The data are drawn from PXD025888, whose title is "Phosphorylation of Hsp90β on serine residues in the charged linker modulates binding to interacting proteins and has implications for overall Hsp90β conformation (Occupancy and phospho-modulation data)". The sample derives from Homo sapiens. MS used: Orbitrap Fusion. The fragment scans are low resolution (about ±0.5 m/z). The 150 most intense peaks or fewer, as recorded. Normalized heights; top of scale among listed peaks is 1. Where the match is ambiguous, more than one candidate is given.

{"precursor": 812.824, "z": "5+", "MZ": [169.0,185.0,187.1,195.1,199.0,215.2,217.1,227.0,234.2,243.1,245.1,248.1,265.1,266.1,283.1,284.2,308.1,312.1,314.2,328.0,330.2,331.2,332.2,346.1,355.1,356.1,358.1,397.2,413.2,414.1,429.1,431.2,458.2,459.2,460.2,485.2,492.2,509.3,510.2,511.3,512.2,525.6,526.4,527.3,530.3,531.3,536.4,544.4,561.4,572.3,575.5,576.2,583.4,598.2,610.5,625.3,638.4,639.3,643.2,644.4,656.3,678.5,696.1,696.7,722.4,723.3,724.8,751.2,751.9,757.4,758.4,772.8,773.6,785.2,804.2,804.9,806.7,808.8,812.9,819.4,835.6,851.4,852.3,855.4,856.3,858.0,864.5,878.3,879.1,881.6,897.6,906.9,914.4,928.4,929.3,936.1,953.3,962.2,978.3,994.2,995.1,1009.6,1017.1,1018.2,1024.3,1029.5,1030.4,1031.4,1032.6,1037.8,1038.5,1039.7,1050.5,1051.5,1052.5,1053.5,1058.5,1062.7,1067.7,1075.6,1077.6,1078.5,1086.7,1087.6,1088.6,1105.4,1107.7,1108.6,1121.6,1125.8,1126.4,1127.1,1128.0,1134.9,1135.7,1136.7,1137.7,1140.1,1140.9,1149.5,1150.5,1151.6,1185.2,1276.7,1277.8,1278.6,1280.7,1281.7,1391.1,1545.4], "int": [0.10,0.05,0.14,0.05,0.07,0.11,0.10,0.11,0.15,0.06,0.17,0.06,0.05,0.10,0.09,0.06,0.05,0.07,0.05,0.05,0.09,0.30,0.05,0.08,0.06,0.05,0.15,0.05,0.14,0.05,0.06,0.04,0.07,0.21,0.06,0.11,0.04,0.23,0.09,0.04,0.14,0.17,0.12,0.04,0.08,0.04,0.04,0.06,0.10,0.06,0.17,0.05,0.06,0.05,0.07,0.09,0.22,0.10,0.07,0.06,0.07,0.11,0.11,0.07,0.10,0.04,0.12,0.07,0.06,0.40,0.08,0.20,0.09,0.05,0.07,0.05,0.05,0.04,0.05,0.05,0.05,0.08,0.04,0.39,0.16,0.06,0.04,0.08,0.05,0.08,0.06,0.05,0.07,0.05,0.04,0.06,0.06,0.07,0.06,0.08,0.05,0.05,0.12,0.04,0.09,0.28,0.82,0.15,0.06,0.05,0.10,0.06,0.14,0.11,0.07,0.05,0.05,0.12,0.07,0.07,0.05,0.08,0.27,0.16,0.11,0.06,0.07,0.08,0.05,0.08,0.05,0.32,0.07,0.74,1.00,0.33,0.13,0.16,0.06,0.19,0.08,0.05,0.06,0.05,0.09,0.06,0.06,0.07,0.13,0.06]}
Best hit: LTDELAPPK(+8.01)PPLPEGEVPPPR(+10.01)PPPPEEK(+8.01)DEEFPEQK(+8.01)
ID confidence: 99%
Mods: a heavy SILAC label on K9, a heavy SILAC label on R21, a heavy SILAC label on K28 and a heavy SILAC label on K36
Formula: C159[13C]24H281N33[15N]10O59
From protein: Vinculin (VCL, P18206)
Taxon: Homo sapiens
Measured neutral mass: 4059.084 Da
Labelled peaks:
187.1,a2
215.2,b2
266.1,y2-NH3
283.1,y2
312.1,b3-H2O
330.2,b3
459.2,b4
460.2,b4 13C
509.3,y4
510.2,y4 13C
572.3,b5
625.3,b6-H2O
638.4,y5-H2O
639.3,y5-H2O 13C
643.2,b6
656.3,y5
722.4,b7-H2O
723.3,b7-H2O 13C
724.8,y18³⁺
757.4,y19³⁺
819.4,b8-H2O
914.4,y7
1029.5,y8
1086.7,y18²⁺
1134.9,y19²⁺
1140.1,y30³⁺
1149.5,b11-H2O
1150.5,b11-H2O 13C
1277.8,y22²⁺
1280.7,b12
1391.1,y24²⁺